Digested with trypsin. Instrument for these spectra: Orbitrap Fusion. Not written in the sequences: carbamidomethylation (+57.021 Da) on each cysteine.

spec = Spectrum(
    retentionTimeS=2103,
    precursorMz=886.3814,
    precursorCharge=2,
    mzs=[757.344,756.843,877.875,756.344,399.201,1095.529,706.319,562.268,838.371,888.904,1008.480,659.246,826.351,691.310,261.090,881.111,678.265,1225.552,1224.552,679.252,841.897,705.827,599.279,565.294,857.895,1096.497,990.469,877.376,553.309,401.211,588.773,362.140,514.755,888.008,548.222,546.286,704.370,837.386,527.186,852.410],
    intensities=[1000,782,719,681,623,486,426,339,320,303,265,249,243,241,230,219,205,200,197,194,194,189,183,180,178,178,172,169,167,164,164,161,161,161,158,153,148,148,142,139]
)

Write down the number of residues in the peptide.
The peptide is 14 residues long.

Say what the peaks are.
- 399.201: y3 +HDK
- 562.268: y4 +Y
- 691.310: y5 +E
- 838.371: y6 +F
- 1008.480: y8 +GI
- 1095.529: y9 +S
- 1224.552: y10 +E
- 705.827: y11(2+) +W
- 756.344: y12(2+) +T
- 261.090: b2 +ME
- 362.140: b3 +T
- 548.222: b4 +W
- 990.469: y8-H2O
- 659.246: b5-H2O
- 877.376: precursor-H2O(2+)
- 877.875: precursor-NH3(2+)
- 756.843: y12(2+) iso1
- 757.344: y12(2+) iso2
- 1225.552: y10 iso1

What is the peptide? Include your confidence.
* METWESGIFEYHDK - 99%

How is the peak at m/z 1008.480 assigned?
The peak at m/z 1008.480 belongs to y8, i.e. the last 8 residues (GIFEYHDK), charge 1+.